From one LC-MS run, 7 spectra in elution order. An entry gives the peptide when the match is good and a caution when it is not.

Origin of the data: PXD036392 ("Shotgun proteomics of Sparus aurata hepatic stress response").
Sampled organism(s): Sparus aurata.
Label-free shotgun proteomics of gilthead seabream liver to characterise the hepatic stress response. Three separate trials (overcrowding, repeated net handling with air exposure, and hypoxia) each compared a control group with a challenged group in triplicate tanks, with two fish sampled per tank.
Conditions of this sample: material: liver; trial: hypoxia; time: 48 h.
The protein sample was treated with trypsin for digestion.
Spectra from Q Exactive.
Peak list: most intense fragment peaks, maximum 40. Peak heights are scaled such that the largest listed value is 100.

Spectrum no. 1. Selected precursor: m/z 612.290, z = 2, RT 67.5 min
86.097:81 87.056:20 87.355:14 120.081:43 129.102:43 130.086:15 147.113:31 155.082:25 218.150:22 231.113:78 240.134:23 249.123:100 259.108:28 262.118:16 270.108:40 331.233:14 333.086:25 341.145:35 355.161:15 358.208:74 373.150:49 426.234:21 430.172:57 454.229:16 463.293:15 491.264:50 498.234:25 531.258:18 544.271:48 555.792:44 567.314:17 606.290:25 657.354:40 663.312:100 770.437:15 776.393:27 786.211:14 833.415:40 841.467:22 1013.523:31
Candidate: EFNGLGDC[Carbamidomethyl]LAK (almost certain)
Measured neutral mass: 1222.565 Da
Identified fragments:
86.097 81 Imm-L/I
87.056 20 Imm-N
87.355 14 n/a
120.081 43 Imm-F
129.102 43 y1-H2O
130.086 15 y1-NH3
147.113 31 y1
155.082 25 n/a
218.150 22 y2
231.113 78 n/a
240.134 23 n/a
249.123 100 a2
259.108 28 b2-H2O
262.118 16 internal FN
270.108 40 n/a
331.233 14 y3
333.086 25 internal GDC[Carbamidomethyl]
341.145 35 n/a
355.161 15 n/a
358.208 74 n/a
373.150 49 b3-H2O
426.234 21 n/a
430.172 57 b4-H2O
454.229 16 n/a
463.293 15 n/a
491.264 50 y4
498.234 25 n/a
531.258 18 n/a
544.271 48 n/a
555.792 44 n/a
567.314 17 n/a
606.290 25 y5
657.354 40 n/a
663.312 100 y6
770.437 15 n/a
776.393 27 y7
786.211 14 n/a
833.415 40 y8
841.467 22 n/a
1013.523 31 n/a

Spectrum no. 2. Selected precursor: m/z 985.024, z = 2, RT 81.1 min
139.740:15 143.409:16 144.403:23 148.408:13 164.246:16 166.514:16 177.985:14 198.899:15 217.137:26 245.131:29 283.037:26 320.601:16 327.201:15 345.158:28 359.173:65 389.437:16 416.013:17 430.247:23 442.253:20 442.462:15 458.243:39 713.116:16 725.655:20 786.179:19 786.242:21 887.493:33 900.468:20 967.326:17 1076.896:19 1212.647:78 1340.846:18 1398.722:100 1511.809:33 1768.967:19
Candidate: IMNVIGEPIDERGPISTK (highly likely)
Measured neutral mass: 1968.033 Da
Identified fragments:
139.740 15 n/a
143.409 16 n/a
144.403 23 n/a
148.408 13 n/a
164.246 16 n/a
166.514 16 n/a
177.985 14 n/a
198.899 15 n/a
217.137 26 a2
245.131 29 b2
283.037 26 n/a
320.601 16 n/a
327.201 15 internal NVI
345.158 28 internal MNV
359.173 65 b3
389.437 16 n/a
416.013 17 n/a
430.247 23 a4
442.253 20 n/a
442.462 15 n/a
458.243 39 b4
713.116 16 n/a
725.655 20 n/a
786.179 19 n/a
786.242 21 n/a
887.493 33 y8
900.468 20 n/a
967.326 17 n/a
1076.896 19 n/a
1212.647 78 y11
1340.846 18 n/a
1398.722 100 y13
1511.809 33 y14
1768.967 19 n/a

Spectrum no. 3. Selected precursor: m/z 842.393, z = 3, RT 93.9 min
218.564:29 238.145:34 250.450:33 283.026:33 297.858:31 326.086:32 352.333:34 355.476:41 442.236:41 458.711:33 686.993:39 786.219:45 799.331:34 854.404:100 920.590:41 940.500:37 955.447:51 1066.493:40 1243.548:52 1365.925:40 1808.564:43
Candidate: EVANEGDALVAGGVC[Carbamidomethyl]QTPSYLSC[Carbamidomethyl]K (about even)
Measured neutral mass: 2524.157 Da
Identified fragments:
218.564 29 n/a
238.145 34 n/a
250.450 33 n/a
283.026 33 n/a
297.858 31 n/a
326.086 32 n/a
352.333 34 n/a
355.476 41 n/a
442.236 41 n/a
458.711 33 n/a
686.993 39 n/a
786.219 45 n/a
799.331 34 n/a
854.404 100 y7
920.590 41 n/a
940.500 37 n/a
955.447 51 y8
1066.493 40 y9-NH3
1243.548 52 y10
1365.925 40 n/a
1808.564 43 n/a

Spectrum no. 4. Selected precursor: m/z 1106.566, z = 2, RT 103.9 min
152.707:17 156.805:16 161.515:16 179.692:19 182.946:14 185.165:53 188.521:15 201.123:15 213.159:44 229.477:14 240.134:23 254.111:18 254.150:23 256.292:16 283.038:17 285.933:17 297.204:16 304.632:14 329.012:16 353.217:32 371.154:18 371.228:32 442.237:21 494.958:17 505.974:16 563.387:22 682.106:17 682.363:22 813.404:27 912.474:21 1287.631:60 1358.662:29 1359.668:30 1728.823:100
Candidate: VIISAPSADAPMFVMGVNHQK (highly likely)
Species: Sparus aurata
Measured neutral mass: 2211.117 Da
Identified fragments:
152.707 17 n/a
156.805 16 n/a
161.515 16 n/a
179.692 19 n/a
182.946 14 n/a
185.165 53 a2
188.521 15 n/a
201.123 15 internal IS
213.159 44 b2
229.477 14 n/a
240.134 23 n/a
254.111 18 n/a
254.150 23 n/a
256.292 16 n/a
283.038 17 n/a
285.933 17 n/a
297.204 16 n/a
304.632 14 n/a
329.012 16 n/a
353.217 32 n/a
371.154 18 internal PSAD
371.228 32 n/a
442.237 21 n/a
494.958 17 n/a
505.974 16 n/a
563.387 22 n/a
682.106 17 n/a
682.363 22 y6
813.404 27 y7
912.474 21 y8
1287.631 60 y11
1358.662 29 y12
1359.668 30 y12 iso1
1728.823 100 y16

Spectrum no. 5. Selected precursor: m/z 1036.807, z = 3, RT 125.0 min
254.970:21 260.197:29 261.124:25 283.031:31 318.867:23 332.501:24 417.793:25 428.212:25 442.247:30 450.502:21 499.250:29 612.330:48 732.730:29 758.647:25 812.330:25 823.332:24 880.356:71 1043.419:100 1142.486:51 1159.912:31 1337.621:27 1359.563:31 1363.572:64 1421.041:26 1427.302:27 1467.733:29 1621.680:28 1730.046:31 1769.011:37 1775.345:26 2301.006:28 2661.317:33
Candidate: ALADAGIPYSSIEQAC[Carbamidomethyl]VGYVYGDSTC[Carbamidomethyl]GQR (highly likely)
Species: Sparus aurata
Measured neutral mass: 3107.399 Da
Identified fragments:
254.970 21 n/a
260.197 29 n/a
261.124 25 n/a
283.031 31 n/a
318.867 23 n/a
332.501 24 n/a
417.793 25 n/a
428.212 25 n/a
442.247 30 n/a
450.502 21 n/a
499.250 29 b6
612.330 48 b7
732.730 29 n/a
758.647 25 n/a
812.330 25 n/a
823.332 24 y7
880.356 71 y8
1043.419 100 y9
1142.486 51 y10
1159.912 31 n/a
1337.621 27 n/a
1359.563 31 n/a
1363.572 64 n/a
1421.041 26 n/a
1427.302 27 n/a
1467.733 29 n/a
1621.680 28 y14
1730.046 31 n/a
1769.011 37 n/a
1775.345 26 n/a
2301.006 28 n/a
2661.317 33 n/a

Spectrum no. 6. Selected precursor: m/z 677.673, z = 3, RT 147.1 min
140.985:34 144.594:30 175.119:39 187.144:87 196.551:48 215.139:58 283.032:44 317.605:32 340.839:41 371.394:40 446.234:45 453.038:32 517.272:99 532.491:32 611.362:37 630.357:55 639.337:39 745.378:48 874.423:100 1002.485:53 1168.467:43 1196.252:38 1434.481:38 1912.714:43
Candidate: TLEAELMQLQEDLAAAER (highly likely)
Species: Sparus aurata
Measured neutral mass: 2029.997 Da
Identified fragments:
140.985 34 n/a
144.594 30 n/a
175.119 39 y1
187.144 87 a2
196.551 48 n/a
215.139 58 b2
283.032 44 n/a
317.605 32 n/a
340.839 41 n/a
371.394 40 n/a
446.234 45 y4
453.038 32 n/a
517.272 99 y5
532.491 32 n/a
611.362 37 n/a
630.357 55 y6
639.337 39 b6-H2O
745.378 48 y7
874.423 100 y8
1002.485 53 y9
1168.467 43 n/a
1196.252 38 n/a
1434.481 38 n/a
1912.714 43 n/a

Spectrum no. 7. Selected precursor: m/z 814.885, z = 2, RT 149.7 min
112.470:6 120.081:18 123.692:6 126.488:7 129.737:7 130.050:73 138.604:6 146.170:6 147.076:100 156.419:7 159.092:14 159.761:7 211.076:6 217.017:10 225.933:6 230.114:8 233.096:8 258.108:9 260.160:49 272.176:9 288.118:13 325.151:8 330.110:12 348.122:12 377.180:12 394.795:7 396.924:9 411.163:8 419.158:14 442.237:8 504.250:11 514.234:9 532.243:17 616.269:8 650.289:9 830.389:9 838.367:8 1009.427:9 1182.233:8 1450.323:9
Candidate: unknown
Measured neutral mass: 1627.755 Da